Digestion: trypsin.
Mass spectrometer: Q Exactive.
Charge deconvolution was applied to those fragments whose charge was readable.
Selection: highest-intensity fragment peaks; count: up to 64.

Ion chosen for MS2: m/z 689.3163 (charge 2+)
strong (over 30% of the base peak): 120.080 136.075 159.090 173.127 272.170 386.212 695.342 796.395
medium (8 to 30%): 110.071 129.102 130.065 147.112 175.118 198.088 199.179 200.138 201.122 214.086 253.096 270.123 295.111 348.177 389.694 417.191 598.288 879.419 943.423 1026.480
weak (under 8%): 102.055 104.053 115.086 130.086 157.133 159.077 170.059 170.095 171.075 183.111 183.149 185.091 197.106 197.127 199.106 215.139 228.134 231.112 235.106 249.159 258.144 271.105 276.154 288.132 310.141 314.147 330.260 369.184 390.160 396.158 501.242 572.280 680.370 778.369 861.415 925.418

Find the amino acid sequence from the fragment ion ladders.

Precursor m/z 689.3163 at 2+ works out to 1376.618 Da neutral mass.

y ladder, read from the C-terminal end, beginning with water plus a proton (19.018):
y1 175.118: +156.100 = R
y2 272.170: +97.052 = P
y 386.212: +114.042 = a gap consistent with N, or G + G
y 501.242: +115.030 = D
y 598.288: +97.046 = P
y 695.342: +97.054 = P
y 796.395: +101.053 = T
y 943.423: +147.028 = M(+15.99)
From the last y ion to the whole peptide (MH+): 434.20 = a gap of unknown composition

These steps get as far as [434.20 Da]M(+15.99)TPPD[114.042 Da]PR, leaving the gaps open.

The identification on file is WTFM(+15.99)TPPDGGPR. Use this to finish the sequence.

434.20: WTF, 434.195 by calculation
114.042: GG, 114.043 by calculation
Total: 1376.618 Da calculated, 1376.618 Da from the precursor.

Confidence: confident
Explained peaks:
104.053 → immonium M
120.080 → immonium F
159.090 → immonium W
175.118 → y1
199.106 → internal-TP
270.123 → b2-H2O
272.170 → y2
288.132 → b2
295.111 → internal-FM(+15.99)
310.141 → internal-PPD
348.177 → y7^2
369.184 → y4-NH3
386.212 → y4
389.694 → y8-H2O^2
396.158 → internal-TFM(+15.99)
417.191 → b3-H2O
501.242 → y5
598.288 → y6
695.342 → y7
778.369 → y8-H2O
796.395 → y8
925.418 → y9-H2O
943.423 → y9